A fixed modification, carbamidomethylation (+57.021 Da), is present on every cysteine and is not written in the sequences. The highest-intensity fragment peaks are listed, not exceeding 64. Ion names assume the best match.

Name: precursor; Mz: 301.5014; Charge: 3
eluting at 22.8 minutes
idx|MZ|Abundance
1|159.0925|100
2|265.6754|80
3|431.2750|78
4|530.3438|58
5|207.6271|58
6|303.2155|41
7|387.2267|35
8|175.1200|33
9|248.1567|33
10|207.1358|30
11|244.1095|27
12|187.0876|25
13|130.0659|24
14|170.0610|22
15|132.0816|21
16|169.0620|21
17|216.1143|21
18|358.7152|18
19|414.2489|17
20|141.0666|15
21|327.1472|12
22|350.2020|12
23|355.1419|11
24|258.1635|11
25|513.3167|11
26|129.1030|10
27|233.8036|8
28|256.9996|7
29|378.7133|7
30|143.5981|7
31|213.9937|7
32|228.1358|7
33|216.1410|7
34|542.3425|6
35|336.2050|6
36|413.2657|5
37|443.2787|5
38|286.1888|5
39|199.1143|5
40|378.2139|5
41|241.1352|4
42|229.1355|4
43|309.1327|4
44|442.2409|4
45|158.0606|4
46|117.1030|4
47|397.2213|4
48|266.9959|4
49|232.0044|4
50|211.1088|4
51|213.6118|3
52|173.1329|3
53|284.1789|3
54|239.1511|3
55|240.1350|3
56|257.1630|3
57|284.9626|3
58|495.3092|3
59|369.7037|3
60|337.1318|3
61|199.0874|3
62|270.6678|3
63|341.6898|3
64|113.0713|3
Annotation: 175.12 [y1+]; 303.22 [y2+]; 431.28 [y3+]; 216.14 [y3++]; 530.34 [y4+]; 265.68 [y4++]; 358.72 [y5++]; 387.23 [y6++]; 286.19 [y2-NH3+]; 143.60 [y2-NH3++]; 413.27 [y3-H2O+]; 414.25 [y3-NH3+]; 207.63 [y3-NH3++]; 513.32 [y4-NH3+]; 257.16 [y4-NH3++]; 350.20 [y5-NH3++]; 378.71 [y6-NH3++]; 169.06 [b2-H2O+]; 355.14 [b3-H2O+]; 216.11 [int(GW-CO)]; 228.14 [int(VQ)]; 244.11 [int(GW)]; 159.09 [immonium W]
Shortlist: {"EGWVQKR": 0.99}
Modifications: none
Precursor error: +5.9 ppm
Share of listed intensity explained: 67%
Protein match: RAC-gamma serine/threonine-protein kinase (AKT3, Q9Y243)
Position in protein: 9-15
Stretches of unproven order: none

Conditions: Sampled organism(s): Homo sapiens. The proteins had been digested by trypsin. Fragmentation technique: HCD.